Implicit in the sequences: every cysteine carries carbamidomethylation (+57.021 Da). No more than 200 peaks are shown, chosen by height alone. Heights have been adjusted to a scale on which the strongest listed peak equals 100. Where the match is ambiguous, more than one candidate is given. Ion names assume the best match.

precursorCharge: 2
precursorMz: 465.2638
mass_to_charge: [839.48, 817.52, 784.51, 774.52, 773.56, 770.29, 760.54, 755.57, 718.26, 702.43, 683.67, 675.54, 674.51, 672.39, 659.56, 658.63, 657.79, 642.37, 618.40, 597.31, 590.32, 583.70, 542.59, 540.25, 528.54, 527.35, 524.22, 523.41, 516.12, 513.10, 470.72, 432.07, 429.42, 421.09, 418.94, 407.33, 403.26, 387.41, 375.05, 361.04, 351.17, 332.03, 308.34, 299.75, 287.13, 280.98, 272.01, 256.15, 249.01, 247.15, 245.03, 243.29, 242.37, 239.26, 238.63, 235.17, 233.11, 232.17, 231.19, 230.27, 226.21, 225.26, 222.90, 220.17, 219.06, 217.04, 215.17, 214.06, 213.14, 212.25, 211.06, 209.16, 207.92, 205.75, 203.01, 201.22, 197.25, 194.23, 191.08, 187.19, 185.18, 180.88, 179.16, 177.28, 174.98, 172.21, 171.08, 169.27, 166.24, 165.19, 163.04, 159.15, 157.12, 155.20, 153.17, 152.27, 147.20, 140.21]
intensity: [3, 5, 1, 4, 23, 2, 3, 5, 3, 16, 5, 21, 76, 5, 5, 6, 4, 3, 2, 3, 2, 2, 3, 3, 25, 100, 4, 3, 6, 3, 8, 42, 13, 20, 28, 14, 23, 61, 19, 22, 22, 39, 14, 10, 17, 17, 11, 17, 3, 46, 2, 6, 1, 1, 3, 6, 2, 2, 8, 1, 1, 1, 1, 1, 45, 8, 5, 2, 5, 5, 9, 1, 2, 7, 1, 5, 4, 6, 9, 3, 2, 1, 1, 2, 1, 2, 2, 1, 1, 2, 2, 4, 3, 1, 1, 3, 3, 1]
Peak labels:
mz,ion
272.01,y2 +PR
527.35,y5 +GPT
674.51,y6 +F
773.56,y7 +V
387.41,y7++
256.15,b3 +GVV
403.26,b4 +F
528.54,y5 isotope
675.54,y6 isotope
774.52,y7 isotope
Call: GVVFGPTPR
Confidence in the match: 98%
Mass error: -0.0 ppm | Intensity explained: 37% | Backbone bonds with an ion: 4 of 8 | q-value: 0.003 | Protein: Large ribosomal subunit protein uL4 (rplD, P42921) | Precursor neutral mass: 928.513 Da | Specificity: one end was not made by the enzyme | Order not shown by the fragments: G1-V2, G5-T7, P8-R9

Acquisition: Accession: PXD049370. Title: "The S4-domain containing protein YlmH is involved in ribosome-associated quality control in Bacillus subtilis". Origin (species): Bacillus subtilis subsp. subtilis str. 168. Recorded for this sample: strain: 168; material: cells; medium: LB; extract: anti-FLAG affinity pull-down, in-gel tryptic digest. The protein sample was treated with trypsin for digestion. What were the spectra measured on? Q Exactive Plus. Fragment masses are of low resolution, good to about 0.5 m/z.